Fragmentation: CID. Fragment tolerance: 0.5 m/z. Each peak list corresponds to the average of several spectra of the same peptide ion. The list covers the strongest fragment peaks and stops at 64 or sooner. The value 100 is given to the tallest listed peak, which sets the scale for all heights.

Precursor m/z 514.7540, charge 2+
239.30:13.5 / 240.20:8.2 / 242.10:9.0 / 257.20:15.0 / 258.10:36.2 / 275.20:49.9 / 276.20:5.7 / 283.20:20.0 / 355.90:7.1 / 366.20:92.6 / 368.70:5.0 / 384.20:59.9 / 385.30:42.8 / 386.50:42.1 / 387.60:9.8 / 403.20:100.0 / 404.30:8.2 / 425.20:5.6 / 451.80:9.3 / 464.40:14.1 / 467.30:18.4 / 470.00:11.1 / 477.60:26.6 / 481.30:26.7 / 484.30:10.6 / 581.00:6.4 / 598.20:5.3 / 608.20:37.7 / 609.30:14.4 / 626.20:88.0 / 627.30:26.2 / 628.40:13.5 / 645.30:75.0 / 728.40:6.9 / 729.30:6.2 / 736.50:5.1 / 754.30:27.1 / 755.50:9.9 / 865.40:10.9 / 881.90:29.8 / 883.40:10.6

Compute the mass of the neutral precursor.
M = (m/z − 1.00728) × 2 = 1027.493 Da.

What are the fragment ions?
275.20,y(2) +QK
403.20,y(3) +Q
645.30,y(5) +EL
283.20,b(3) +Q(-17.03)GN
384.20,b(4) +T
626.20,b(6) +EL
754.30,b(7) +Q
257.20,y(2)-18
728.40,y(6)-18
366.20,b(4)-18
608.20,b(6)-18
736.50,b(7)-18
865.40,b(8)-17
598.20,a(6)
404.30,y(3) isotope
609.30,b(6)-18 isotope
627.30,b(6) isotope

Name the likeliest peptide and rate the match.
Q(-17.03)GNTELQQK
Posterior probability: 0.99

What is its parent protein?
Putative ABC transporter arginine-binding protein 2 (artI, P30859), residues 211 to 219.